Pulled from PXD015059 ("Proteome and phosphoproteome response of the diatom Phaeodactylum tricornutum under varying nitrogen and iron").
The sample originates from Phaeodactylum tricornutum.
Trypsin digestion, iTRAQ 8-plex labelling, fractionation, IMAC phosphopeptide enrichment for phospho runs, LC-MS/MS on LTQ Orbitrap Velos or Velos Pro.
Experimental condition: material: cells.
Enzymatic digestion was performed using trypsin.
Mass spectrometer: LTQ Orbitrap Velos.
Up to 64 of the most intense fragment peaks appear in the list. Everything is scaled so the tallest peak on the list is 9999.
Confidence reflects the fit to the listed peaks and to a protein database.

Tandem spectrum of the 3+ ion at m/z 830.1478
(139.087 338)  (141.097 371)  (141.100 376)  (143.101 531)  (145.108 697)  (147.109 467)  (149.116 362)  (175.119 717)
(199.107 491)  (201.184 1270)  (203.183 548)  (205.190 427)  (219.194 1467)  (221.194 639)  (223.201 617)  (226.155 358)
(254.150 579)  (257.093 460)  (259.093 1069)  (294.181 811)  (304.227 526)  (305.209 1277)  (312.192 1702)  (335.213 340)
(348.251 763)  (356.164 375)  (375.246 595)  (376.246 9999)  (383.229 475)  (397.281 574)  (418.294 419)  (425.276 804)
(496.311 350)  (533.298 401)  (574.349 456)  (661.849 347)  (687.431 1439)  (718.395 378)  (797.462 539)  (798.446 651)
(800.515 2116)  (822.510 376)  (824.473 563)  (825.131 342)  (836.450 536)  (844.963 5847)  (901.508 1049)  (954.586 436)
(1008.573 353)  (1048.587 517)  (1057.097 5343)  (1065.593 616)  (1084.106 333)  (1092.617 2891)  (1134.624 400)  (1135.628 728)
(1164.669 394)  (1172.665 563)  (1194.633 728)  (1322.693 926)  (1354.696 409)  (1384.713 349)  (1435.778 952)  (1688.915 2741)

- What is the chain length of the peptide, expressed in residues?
  Residue count: 17.

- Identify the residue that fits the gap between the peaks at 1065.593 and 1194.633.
  The residue mass of glutamate (E) is 129.043, which matches the gap of 129.040.

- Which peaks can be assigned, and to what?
  - y1+ +R, 175.119
- y4+ +SQK(itraq8), 822.510
- y6+ +NE, 1065.593
- y6++, 533.298
- y7+ +E, 1194.633
- y8+ +Q, 1322.693
- y8++, 661.849
- y9+ +L, 1435.778
- y9++, 718.395
- y12+ +PGV, 1688.915
- y12++, 844.963
- y13++ +L, 901.508
- y15++ +TL, 1008.573
- y16++ +P, 1057.097
- b1+ +(itraq8)-A, 376.246
- b3+ +PT, 574.349
- b4+ +L, 687.431
- b5+ +L, 800.515
- b7+ +PG, 954.586
- y12-NH3++, 836.450
- a1+, 348.251
- precursor-NH3+++, 824.473
- internal PT, 199.107
- internal PGV, 254.150
- internal PTL-H2O, 294.181
- internal PTL, 312.192
- internal PTLL, 425.276
- intact tag, 305.209

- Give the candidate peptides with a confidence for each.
  (itraq8)-APTLLPGVLQENESQK(itraq8)R - 99%

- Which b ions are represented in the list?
  b1, b3, b4, b5 and b7.

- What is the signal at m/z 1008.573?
  m/z 1008.573 = y15++; the last 15 residues (TLLPGVLQENESQKR), charge 2+.

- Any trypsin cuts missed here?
  1, namely after K16.

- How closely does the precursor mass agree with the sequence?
  Calc. m/z 830.1496, error -2.2 ppm.